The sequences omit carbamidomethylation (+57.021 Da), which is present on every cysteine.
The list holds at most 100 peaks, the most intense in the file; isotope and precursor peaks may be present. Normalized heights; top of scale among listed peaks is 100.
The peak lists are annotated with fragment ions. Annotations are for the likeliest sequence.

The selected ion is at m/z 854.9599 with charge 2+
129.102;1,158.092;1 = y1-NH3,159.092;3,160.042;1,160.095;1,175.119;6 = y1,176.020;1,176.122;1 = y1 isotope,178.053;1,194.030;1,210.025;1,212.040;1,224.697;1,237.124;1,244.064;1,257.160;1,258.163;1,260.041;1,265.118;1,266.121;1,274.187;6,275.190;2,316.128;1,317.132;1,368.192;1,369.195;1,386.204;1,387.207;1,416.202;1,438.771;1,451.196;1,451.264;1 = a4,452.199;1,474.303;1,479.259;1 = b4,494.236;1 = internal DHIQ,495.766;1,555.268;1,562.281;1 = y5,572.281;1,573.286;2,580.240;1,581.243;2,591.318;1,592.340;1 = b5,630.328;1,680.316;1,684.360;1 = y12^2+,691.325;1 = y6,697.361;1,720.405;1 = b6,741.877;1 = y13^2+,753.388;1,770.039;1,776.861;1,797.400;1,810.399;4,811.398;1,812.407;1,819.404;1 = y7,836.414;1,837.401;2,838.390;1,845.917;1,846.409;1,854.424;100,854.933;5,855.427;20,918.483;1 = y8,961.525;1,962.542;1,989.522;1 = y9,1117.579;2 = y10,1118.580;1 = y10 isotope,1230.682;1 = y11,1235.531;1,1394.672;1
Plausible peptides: {"IIDHIQAVKECIGGR": "almost certain, 99%"}
Mods: only the fixed ones; Bonds covered: 10 of 14; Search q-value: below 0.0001; From protein: Ribosomal protein S8 (LtaPh_1808100, A0A640KDX6); Location: 285-299; Protein's organism: Leishmania tarentolae

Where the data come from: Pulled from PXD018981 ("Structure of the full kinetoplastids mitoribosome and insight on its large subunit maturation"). The study's record names Leishmania tarentolae and Trypanosoma cruzi cruzi. The enzyme used for digestion was trypsin. The spectra come from Q Exactive, and fragmentation was by HCD.